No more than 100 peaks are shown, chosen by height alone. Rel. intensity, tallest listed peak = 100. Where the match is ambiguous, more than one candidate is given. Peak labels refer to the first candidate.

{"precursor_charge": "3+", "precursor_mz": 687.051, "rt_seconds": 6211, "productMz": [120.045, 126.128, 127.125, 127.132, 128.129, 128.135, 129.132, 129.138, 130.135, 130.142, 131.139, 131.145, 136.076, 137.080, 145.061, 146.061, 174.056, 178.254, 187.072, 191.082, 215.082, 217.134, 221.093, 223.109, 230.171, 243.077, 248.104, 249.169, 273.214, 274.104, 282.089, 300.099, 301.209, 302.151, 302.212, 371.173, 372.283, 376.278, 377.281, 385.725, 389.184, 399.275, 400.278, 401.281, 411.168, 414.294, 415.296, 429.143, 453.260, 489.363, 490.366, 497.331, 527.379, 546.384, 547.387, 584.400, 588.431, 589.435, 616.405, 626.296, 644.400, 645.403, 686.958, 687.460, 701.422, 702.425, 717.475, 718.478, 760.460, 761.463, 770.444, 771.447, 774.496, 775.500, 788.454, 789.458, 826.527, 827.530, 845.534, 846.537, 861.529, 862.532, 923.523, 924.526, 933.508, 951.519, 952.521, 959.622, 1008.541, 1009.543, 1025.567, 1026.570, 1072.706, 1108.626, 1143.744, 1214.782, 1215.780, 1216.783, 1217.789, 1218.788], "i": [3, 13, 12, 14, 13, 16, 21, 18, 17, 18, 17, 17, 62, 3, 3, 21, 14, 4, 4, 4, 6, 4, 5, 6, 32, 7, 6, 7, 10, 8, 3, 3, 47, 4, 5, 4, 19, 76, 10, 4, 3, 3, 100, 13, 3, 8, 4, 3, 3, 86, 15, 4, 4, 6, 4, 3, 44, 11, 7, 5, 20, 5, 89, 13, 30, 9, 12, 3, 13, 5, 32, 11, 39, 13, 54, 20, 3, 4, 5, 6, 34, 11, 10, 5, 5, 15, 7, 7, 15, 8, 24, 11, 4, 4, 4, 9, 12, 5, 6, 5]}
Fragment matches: {"376.278": "y1", "489.363": "y2", "588.431": "y3", "717.475": "y4", "774.496": "y5", "861.529": "y6", "1108.626": "y8", "301.209": "b1", "400.278": "b2", "497.331": "b3", "644.400": "b4", "701.422": "b5", "788.454": "b6", "951.519": "b7", "1008.541": "b8", "770.444": "b6-H2O", "933.508": "b7-H2O", "273.214": "a1", "372.283": "a2", "616.405": "a4", "760.460": "a6", "923.523": "a7", "145.061": "int(GS)", "187.072": "int(GE)", "221.093": "int(YG)", "248.104": "int(GW(kyn))", "274.104": "int(SGE)", "302.151": "int(PFG)", "389.184": "int(PFGS)", "411.168": "int(YGW(kyn))", "136.076": "immonium Y", "230.171": "whole tag", "126.128": "reporter ion", "127.125": "reporter ion", "127.132": "reporter ion", "128.129": "reporter ion", "128.135": "reporter ion", "129.132": "reporter ion", "129.138": "reporter ion", "130.135": "reporter ion", "130.142": "reporter ion", "131.139": "reporter ion", "131.145": "reporter ion", "137.080": "immonium Y isotope", "302.212": "b1 isotope", "377.281": "y1 isotope", "401.281": "b2 isotope", "490.366": "y2 isotope", "589.435": "y3 isotope", "645.403": "b4 isotope", "702.425": "b5 isotope", "718.478": "y4 isotope", "761.463": "a6 isotope", "771.447": "b6-H2O isotope", "775.500": "y5 isotope", "789.458": "b6 isotope", "862.532": "y6 isotope", "924.526": "a7 isotope", "952.521": "b7 isotope", "1009.543": "b8 isotope"}
Best hit: (tmt)-AVPFGSYGW(kyn)SGEVIK(tmt), probable, 90%
Cleavages seen: 14 of 14 | Source protein: Beta-lactamase domain protein (Dhaf_1187, B8G130) | Order taken from the database: none

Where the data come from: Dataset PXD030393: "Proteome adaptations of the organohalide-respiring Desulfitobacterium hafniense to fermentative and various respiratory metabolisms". Sample species: Desulfitobacterium hafniense DCB-2. Experimental condition: strain: DCB-2; material: cells; extract: OFF-Gel peptide fraction; fraction: 06. Enzymatic digestion was performed using trypsin. Precursors were fragmented using HCD; instrument: Orbitrap Fusion Lumos.